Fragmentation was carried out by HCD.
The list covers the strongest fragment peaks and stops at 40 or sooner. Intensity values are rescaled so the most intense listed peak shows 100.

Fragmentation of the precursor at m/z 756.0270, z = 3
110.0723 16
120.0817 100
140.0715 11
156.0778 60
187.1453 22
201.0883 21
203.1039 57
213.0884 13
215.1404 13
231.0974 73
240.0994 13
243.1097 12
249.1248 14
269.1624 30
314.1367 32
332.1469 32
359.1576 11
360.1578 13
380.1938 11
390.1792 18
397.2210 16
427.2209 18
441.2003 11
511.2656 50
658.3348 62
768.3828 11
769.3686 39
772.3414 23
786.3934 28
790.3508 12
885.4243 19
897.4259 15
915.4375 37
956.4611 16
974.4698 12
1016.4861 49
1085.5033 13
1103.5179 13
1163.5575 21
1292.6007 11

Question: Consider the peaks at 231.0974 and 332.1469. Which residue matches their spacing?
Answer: A difference of 101.0495 is observed; it matches threonine (T), residue mass 101.0477.

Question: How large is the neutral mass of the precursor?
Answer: 2265.059 Da = 3 × (m/z − 1.00728).

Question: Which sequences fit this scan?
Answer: TETIEESLAEFTEQFNQLH (0.99)

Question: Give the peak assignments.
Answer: immonium H = 110.0723 | immonium F = 120.0817 | y1+ = 156.0778 | TI-CO internal = 187.1453 | AE internal = 201.0883 | a2+ = 203.1039 | b2-H2O+ = 213.0884 | TI internal = 215.1404 | b2+ = 231.0974 | NQ internal = 243.1097 | FT internal = 249.1248 | y2+ = 269.1624 | b3-H2O+ = 314.1367 | b3+ = 332.1469 | TEQ internal = 359.1576 | y3-NH3+ = 380.1938 | QFN internal = 390.1792 | y3+ = 397.2210 | b4-H2O+ = 427.2209 | y4+ = 511.2656 | y5+ = 658.3348 | y6-NH3+ = 769.3686 | b7-H2O+ = 772.3414 | y6+ = 786.3934 | b7+ = 790.3508 | b8-H2O+ = 885.4243 | y7-H2O+ = 897.4259 | y7+ = 915.4375 | b9-H2O+ = 956.4611 | b9+ = 974.4698 | y8+ = 1016.4861 | b10-H2O+ = 1085.5033 | b10+ = 1103.5179 | y9+ = 1163.5575 | y10+ = 1292.6007

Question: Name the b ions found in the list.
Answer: b2, b3, b7, b9 and b10.

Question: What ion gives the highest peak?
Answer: The ion at m/z 120.0817 is immonium F, corresponding to the immonium ion of phenylalanine.

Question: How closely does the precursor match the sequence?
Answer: From the calculated m/z, 756.0219, an error of +6.8 ppm follows.

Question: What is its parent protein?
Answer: Cyclin-dependent kinase 18 (CDK18, Q07002), residues 20 to 38.